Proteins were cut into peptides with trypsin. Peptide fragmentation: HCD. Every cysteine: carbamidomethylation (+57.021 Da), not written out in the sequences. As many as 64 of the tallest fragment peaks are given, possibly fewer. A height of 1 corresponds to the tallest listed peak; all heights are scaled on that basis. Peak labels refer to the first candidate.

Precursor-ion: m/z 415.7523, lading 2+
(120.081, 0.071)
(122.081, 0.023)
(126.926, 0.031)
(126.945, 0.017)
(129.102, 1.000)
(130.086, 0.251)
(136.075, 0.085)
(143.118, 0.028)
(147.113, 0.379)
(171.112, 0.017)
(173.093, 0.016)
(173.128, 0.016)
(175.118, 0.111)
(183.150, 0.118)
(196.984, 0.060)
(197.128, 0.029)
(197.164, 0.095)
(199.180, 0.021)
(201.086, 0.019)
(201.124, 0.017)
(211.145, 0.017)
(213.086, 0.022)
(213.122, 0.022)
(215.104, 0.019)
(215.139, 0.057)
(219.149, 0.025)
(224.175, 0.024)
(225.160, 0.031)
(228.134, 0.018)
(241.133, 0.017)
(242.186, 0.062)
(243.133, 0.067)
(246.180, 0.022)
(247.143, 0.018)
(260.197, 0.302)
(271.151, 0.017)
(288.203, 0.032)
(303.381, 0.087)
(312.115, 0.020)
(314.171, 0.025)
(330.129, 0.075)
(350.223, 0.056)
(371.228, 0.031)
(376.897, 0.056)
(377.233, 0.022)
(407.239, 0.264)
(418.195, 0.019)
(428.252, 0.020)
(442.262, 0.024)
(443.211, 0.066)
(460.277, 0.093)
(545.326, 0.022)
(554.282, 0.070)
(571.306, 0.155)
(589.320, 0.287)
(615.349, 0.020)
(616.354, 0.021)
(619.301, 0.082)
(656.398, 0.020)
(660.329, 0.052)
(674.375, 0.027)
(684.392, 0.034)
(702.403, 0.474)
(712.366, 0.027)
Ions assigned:
147.11,y1+ +K
260.20,y2+ +L
460.28,y4+ +AE
589.32,y5+ +E
702.40,y6+ +I
242.19,b2+ +KI
371.23,b3+ +E
442.26,b4+ +A
571.31,b5+ +E
684.39,b6+ +L
129.10,y1-H2O+
130.09,y1-NH3+
224.18,b2-H2O+
225.16,b2-NH3+
213.12,b4-NH3++
554.28,b5-NH3+
656.40,a6+
407.24,parent-NH3++
173.09,internal-EA-CO
201.09,internal-EA
215.14,internal-IE-CO
243.13,internal-IE
314.17,internal-IEA
330.13,internal-EAE
443.21,internal-IEAE
Leading candidate: KIEAELK (65%); KLEAEIK (30%)